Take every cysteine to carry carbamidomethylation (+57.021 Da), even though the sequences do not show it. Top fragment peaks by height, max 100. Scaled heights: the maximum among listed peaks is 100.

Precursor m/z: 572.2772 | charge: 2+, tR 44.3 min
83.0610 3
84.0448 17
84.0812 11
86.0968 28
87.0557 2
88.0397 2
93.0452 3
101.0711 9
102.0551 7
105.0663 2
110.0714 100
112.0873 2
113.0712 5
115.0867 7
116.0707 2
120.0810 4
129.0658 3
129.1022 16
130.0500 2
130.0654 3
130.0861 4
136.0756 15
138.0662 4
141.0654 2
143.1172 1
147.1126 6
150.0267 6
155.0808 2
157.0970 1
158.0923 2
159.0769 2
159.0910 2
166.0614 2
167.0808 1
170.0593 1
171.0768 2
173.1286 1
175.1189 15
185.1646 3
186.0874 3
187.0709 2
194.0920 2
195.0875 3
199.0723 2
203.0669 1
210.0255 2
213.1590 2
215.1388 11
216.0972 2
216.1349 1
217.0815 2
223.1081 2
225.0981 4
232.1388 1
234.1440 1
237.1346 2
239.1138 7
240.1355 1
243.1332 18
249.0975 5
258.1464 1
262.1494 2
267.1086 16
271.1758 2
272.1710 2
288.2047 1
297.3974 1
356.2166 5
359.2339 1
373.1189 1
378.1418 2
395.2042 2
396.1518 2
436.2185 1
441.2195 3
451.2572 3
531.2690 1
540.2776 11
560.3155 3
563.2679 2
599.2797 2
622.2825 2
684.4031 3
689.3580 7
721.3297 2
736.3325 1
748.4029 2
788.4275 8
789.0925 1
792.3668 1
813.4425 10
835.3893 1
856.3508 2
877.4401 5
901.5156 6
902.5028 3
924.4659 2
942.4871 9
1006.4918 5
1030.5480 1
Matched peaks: 175.12 [y(1) +R]; 288.20 [y(2) +L]; 748.40 [y(6)]; 877.44 [y(7) +E]; 1006.49 [y(8) +E]; 267.11 [b(2) +HE]; 396.15 [b(3) +E]; 856.35 [b(7)]; 158.09 [y(1)-NH3]; 271.18 [y(2)-NH3]; 684.40 [y(6)-CH4SO]; 813.44 [y(7)-CH4SO]; 942.49 [y(8)-CH4SO]; 249.10 [b(2)-H2O]; 378.14 [b(3)-H2O]; 239.11 [a(2)]; 540.28 [p-CH4SO++]; 563.27 [p-H2O++]; 84.04 [imm E-H2O]; 86.10 [imm L/I]; 102.06 [imm E]; 110.07 [imm H]; 112.09 [imm R-NH3]
Hits: {"HEEEM(+15.99)LALR": "85%", "none of these": "15%"}
Modified residues: oxidation on M5
Elemental formula: C47H78N14O17S
Calculated monoisotopic mass: 1142.5390 Da
Bonds covered: 5 of 8
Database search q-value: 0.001
Protein's organism: Homo sapiens
Order not shown by the fragments: E4-A7

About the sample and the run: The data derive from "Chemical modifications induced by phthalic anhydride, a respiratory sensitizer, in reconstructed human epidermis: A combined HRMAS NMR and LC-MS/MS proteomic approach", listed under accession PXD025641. Species: Homo sapiens. The sample: material: reconstructed human epidermis; treatment: phthalic anhydride (13C). Cleaved with trypsin. The instrument in this experiment was Q Exactive HF.